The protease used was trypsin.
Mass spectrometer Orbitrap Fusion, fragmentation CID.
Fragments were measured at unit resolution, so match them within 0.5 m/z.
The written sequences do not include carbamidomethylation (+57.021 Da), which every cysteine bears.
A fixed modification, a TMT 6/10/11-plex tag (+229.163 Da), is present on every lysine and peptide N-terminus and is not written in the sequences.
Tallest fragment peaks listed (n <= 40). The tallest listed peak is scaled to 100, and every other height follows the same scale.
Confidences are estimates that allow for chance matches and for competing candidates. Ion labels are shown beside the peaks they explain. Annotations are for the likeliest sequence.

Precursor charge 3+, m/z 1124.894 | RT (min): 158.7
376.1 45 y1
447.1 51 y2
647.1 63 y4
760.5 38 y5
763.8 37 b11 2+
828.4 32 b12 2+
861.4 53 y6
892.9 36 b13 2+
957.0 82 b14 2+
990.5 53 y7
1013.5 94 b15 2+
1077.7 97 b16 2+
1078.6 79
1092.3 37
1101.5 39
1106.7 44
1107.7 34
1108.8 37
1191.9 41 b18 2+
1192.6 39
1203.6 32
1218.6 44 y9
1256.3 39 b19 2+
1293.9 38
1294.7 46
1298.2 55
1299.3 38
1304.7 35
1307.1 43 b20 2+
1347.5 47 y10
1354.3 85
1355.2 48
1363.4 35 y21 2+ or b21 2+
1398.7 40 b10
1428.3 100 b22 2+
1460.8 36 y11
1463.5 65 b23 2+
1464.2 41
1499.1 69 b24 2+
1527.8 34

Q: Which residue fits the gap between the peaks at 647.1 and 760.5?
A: They sit 113.4 apart, and that matches leucine or isoleucine (L/I) (residue mass 113.1).

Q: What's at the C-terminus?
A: K (lysine).

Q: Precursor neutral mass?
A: 3371.660 Da, from (m/z − 1.00728) × 3.

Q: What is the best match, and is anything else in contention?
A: SFPSYYTSHVQEEQIEVEETIEAAK (prob. 90%)